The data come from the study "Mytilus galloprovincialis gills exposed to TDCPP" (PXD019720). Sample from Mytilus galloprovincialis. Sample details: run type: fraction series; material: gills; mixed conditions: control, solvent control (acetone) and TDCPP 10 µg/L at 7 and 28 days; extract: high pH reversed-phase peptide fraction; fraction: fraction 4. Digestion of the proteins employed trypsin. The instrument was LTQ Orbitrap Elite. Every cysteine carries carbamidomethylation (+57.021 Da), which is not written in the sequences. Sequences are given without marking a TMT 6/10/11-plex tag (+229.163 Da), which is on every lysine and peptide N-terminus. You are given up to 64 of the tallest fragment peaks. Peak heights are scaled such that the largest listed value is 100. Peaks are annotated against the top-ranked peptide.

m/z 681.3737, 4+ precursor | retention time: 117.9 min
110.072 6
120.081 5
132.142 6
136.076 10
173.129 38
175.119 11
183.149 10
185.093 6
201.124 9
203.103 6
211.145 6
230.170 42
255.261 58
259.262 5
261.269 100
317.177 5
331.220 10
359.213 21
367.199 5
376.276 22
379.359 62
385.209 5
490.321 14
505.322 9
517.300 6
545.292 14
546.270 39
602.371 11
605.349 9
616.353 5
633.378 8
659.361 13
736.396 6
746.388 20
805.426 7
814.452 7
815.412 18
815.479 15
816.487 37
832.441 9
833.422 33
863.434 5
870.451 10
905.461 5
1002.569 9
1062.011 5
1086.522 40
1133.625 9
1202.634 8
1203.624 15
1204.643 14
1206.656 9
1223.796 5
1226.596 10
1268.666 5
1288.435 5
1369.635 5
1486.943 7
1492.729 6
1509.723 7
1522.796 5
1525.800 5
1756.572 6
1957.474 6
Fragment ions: 376.276 -> y1+ +K; 505.322 -> y2+ +E; 633.378 -> y3+ +Q; 1203.624 -> y18++; 546.270 -> b3+ +SND; 659.361 -> b4+ +L; 746.388 -> b5+ +S; 833.422 -> b6+ +S; 616.353 -> y3-NH3+; 815.412 -> b6-H2O+; 805.426 -> a6+; 230.170 -> intact tag
Putative peptide: SNDLSSPLSTSDKDALQEK
Match confidence: fairly high
Modified residues: only the fixed ones
Formula: C107[13C]12H199N26[15N]3O42
Bonds covered: 8 of 18
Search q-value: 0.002
Protein's organism: Mytilus galloprovincialis
Order taken from the database: N2-D3, P7-L16